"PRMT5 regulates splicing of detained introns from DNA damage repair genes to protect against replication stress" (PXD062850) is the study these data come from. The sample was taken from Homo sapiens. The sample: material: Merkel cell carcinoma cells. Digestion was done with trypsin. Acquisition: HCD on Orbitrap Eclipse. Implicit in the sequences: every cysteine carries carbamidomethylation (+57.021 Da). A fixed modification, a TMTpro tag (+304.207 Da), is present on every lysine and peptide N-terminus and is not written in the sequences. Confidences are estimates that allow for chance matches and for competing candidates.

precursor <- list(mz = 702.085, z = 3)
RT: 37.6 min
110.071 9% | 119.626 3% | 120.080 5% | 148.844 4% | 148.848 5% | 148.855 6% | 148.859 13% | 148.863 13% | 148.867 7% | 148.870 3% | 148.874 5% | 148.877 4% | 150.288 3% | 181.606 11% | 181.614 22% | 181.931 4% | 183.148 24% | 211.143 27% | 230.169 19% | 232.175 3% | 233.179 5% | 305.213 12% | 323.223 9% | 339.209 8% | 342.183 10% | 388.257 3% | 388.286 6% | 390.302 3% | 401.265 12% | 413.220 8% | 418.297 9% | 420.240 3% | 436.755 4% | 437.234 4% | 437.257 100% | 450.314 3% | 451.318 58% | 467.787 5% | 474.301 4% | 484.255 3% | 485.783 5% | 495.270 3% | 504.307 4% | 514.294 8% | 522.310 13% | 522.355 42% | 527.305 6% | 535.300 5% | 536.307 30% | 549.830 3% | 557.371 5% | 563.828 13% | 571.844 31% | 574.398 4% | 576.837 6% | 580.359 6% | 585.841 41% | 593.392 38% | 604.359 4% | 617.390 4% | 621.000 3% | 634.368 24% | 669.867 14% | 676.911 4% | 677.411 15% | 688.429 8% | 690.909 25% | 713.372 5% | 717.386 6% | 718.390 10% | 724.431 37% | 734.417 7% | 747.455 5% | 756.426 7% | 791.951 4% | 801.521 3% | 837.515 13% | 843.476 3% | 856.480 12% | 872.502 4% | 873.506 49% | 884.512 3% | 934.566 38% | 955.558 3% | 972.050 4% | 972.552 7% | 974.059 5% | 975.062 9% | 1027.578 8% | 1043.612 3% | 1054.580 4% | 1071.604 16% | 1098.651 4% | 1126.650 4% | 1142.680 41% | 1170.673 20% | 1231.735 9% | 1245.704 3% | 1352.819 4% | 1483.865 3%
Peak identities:
mz,ion
451.318,y1 +K
522.355,y2 +A
593.392,y3 +A
724.431,y4 +M
837.515,y5 +L
934.566,y6 +P
467.787,y6^2
1231.735,y9 +PTV
418.297,b1 +L
574.398,b2 +R
873.506,b5 +PSD
437.257,b5^2
485.783,b6^2 +P
1071.604,b7 +T
536.307,b7^2
1170.673,b8 +V
585.841,b8^2
634.368,b9^2 +P
690.909,b10^2 +L
756.426,b11^2 +M
791.951,b12^2 +A
557.371,b2-NH3
856.480,b5-NH3
1054.580,b7-NH3
527.305,b7-H2O^2
576.837,b8-H2O^2
390.302,a1
1043.612,a7
1142.680,a8
183.148,PL-CO internal
211.143,PL internal
342.183,PLM internal
413.220,PLMA internal
484.255,PLMAA internal
305.213,cleaved tag
Peptide candidates:
- LRPSDPTVPLMAAK, 0.99
Modifications: only the fixed ones | Formula: C82[13C]14H164N20[15N]4O25S | Intensity explained: 63% | Cleavages seen: 11 of 13 | Protein: Tetratricopeptide repeat protein 7A (TTC7A, Q9ULT0) | Residues: 443-456 | Taxon: Homo sapiens